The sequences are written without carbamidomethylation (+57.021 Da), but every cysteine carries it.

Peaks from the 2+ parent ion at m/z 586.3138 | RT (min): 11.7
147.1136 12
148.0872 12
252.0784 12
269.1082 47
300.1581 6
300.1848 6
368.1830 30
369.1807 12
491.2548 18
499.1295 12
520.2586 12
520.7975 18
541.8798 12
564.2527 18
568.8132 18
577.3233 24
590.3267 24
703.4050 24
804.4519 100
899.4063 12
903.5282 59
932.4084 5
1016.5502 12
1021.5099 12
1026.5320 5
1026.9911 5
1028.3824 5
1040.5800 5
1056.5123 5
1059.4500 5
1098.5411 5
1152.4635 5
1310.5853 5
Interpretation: MHVTIVTGASR
Probability correct: 0.99
Mass error: -4.2 ppm | Bonds covered: 6 of 10 | Precursor neutral mass: 1170.613 Da | Stretches of unproven order: T7-R11
Interpreted peaks: {"y5": 491.2548, "y6": 590.3267, "y7": 703.4050, "y8": 804.4519, "y9": 903.5282, "y10": 1040.5800, "y10 2+": 520.7975, "b2": 269.1082}

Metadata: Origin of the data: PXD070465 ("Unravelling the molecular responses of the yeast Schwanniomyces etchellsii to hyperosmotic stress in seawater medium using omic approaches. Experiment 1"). Sample details: organism: Schwanniomyces etchellsii; strain: CECT 11406; material: yeast cells. Enzymatic digestion was performed using trypsin. Instrument: TripleTOF 6600+.